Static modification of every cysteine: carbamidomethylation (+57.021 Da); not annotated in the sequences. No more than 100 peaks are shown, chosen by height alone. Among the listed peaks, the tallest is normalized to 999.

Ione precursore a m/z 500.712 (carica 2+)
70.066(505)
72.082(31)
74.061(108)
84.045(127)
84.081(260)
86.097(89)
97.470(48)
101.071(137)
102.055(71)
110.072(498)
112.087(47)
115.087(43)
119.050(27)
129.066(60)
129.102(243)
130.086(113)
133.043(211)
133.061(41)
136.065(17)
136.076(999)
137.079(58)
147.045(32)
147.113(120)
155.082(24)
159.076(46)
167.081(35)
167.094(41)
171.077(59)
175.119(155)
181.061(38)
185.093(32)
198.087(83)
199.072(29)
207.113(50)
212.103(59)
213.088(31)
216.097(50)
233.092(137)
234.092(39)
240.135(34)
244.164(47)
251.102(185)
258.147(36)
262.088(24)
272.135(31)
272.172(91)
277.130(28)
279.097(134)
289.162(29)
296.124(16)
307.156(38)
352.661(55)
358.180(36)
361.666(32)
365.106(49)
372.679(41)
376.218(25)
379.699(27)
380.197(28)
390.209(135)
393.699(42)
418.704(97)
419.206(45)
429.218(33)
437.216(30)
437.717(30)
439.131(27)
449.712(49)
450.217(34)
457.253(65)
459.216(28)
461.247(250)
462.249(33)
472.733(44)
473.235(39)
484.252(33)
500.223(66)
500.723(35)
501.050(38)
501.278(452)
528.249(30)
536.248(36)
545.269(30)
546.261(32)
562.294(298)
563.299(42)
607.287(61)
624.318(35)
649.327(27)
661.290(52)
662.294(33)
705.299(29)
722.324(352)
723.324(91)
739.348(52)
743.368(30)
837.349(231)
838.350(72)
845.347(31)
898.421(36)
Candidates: {"YN[Deamidated]CTATNR": 0.99}
PTMs: deamidation on N2; Calculated mass: 999.4080 Da; Intensity explained: 40%; Bond coverage: 7 of 7; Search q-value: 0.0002; Residues whose order the peaks leave open: none
Fragment ions: 74.061 (immonium T), 112.087 (immonium R-NH3), 133.043 (immonium C(cam)), 136.076 (immonium Y), 137.079 (immonium Y isotope), 175.119 (y1), 251.102 (a2), 272.135 (y2-NH3), 279.097 (b2), 289.162 (y2), 352.661 (y6-H2O 2+), 361.666 (y6 2+), 390.209 (y3), 439.131 (b3), 461.247 (y4), 462.249 (y4 isotope), 545.269 (y5-NH3), 562.294 (y5), 563.299 (y5 isotope), 705.299 (y6-NH3), 722.324 (y6), 723.324 (y6 isotope), 837.349 (y7), 838.350 (y7 isotope)

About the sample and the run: The sample was taken from Mus musculus. The sample: genotype: wild type. Digestion protease: trypsin. The instrument in this experiment was Q Exactive Plus; ions were fragmented by HCD.